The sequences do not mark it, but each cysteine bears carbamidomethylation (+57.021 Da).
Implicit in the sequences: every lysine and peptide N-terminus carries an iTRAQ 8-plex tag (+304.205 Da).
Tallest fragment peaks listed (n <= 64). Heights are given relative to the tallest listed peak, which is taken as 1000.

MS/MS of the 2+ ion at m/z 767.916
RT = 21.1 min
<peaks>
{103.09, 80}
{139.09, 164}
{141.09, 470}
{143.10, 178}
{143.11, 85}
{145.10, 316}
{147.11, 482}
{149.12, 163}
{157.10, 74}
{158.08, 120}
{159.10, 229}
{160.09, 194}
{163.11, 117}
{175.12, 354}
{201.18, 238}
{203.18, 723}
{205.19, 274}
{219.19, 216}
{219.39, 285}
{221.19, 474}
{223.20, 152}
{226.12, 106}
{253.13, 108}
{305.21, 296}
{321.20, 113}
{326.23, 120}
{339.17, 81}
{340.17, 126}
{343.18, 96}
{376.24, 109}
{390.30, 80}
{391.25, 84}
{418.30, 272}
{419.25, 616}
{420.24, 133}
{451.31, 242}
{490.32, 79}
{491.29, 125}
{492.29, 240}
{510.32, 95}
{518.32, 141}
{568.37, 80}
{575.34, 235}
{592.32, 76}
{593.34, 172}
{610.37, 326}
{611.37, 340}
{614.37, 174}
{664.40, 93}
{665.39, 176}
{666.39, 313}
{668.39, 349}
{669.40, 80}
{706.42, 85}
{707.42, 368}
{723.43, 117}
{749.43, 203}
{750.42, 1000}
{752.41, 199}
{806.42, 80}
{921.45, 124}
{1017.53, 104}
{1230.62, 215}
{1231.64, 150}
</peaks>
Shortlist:
- NVGSGSDYK, 90%
Modifications: only the fixed ones
Formula: C52[13C]14H107N17[15N]2O22
Explained intensity: 15%
Bond coverage: 6 of 8
Precursor neutral mass: 1533.817 Da
Order taken from the database: S4-S6
Fragment annotation: 451.31 -> y1+, 614.37 -> y2+, 419.25 -> b1+, 518.32 -> b2+, 575.34 -> b3+, 806.42 -> b6+, 921.45 -> b7+, 391.25 -> a1+, 490.32 -> a2+, 305.21 -> intact tag

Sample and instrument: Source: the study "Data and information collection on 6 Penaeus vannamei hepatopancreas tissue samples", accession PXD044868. This sample is of Penaeus vannamei origin. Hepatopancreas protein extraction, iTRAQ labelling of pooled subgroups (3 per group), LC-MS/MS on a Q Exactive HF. The sample: material: hepatopancreas; treatment: white spot syndrome virus infection; time: 12 h post infection. Digestion protease: trypsin. Mass spectrometer: Q Exactive HF.